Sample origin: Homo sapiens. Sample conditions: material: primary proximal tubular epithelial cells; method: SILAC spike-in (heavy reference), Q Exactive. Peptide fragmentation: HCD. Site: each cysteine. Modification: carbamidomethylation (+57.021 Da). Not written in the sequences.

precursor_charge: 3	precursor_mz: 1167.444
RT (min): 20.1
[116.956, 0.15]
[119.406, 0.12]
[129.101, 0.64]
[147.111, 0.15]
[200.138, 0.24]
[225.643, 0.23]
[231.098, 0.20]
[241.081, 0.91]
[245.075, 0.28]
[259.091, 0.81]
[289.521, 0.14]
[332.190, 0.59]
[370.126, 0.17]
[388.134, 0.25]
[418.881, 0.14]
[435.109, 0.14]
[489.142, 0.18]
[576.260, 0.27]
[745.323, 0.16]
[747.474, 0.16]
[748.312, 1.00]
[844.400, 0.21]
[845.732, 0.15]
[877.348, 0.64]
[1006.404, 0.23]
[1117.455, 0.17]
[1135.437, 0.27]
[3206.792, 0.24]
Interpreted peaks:
y1 +K 147.111
y3 +GQ 332.190
y5 +DE 576.260
y7 +GD 748.312
y8 +E 877.348
y9 +E 1006.404
y10 +E 1135.437
b7 844.400
b12^2 745.323
y1-H2O 129.101
a2 200.138
internal TE 231.098
internal EE-H2O 241.081
internal ED 245.075
internal EE 259.091
internal EEE-H2O 370.126
internal EEE 388.134
internal EEDD 489.142
Candidate peptides:
1) NLKTEEEEEEEEEEEEDDEEEEGDDEGQK picked at isotope +1 [high]
Modified residues: none
Formula: C136H203N33O75
Bond coverage: 9 of 28
From protein: Apoptotic chromatin condensation inducer in the nucleus (ACIN1, Q9UKV3)
Protein positions: 266-294
Species: Homo sapiens
Neutral mass: 3499.310 Da (M+1 peak)
Order taken from the database: N1-E7, E13-E19, G23-D24, D25-E26, G27-Q28